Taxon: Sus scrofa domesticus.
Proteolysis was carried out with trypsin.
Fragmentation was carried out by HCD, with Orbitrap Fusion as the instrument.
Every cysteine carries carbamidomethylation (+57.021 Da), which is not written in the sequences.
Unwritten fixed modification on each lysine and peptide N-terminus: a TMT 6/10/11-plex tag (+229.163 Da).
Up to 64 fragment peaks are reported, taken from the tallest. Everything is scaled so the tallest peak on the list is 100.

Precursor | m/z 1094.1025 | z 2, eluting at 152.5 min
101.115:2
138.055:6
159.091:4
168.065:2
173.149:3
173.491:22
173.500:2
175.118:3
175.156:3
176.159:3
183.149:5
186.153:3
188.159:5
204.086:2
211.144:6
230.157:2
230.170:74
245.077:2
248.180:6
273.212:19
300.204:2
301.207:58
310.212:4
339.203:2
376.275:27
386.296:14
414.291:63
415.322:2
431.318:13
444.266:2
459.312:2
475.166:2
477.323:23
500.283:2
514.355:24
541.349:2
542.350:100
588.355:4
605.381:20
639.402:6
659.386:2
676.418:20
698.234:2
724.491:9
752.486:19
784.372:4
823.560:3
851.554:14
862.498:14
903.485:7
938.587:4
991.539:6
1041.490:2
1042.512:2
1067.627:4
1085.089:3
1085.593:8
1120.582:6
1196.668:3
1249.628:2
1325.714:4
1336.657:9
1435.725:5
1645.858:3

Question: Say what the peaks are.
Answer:
  376.28 y1
  477.32 y2
  605.38 y3
  676.42 y4
  862.50 y5
  991.54 y6
  1120.58 y7
  1249.63 y8
  1336.66 y9
  1435.73 y10
  1645.86 y12
  301.21 b1
  414.29 b2
  542.35 b3
  639.40 b4
  752.49 b5
  851.55 b6
  938.59 b7
  1067.63 b8
  1196.67 b9
  1325.71 b10
  459.31 y2-H2O
  588.36 y3-NH3
  659.39 y4-NH3
  273.21 a1
  386.30 a2
  514.36 a3
  724.49 a5
  823.56 a6
  1085.59 prec-NH3²⁺
  183.15 int(PI-CO)
  211.14 int(PI)
  310.21 int(PIV)
  339.20 int(LQP)
  475.17 int(SEEE)
  159.09 immonium W
  230.17 whole tag

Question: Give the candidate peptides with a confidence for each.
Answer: ALQPIVSEEEWAQTK
Reliability: high